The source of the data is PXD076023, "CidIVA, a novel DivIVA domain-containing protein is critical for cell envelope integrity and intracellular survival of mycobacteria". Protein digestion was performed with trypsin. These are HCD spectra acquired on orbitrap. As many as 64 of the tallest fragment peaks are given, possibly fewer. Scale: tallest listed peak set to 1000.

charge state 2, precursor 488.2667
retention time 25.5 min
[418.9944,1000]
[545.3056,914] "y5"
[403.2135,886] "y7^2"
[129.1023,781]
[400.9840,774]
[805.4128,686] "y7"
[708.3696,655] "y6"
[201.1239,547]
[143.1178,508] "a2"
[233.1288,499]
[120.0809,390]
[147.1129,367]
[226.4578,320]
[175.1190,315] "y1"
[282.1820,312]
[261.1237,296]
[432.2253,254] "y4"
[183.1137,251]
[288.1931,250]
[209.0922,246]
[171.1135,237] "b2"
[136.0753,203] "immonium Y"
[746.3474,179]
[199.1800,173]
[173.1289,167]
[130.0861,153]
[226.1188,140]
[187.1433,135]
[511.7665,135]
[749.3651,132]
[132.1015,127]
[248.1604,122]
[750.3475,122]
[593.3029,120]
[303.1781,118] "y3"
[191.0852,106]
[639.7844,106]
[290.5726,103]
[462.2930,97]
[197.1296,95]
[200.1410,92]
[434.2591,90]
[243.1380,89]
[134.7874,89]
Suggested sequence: AVPYLEGAR
ID confidence: confident, 99%
Mods: none | Elemental formula: C44H70N12O13 | Error: +0.3 ppm | Residues the ladder does not order: A1-V2, G7-A8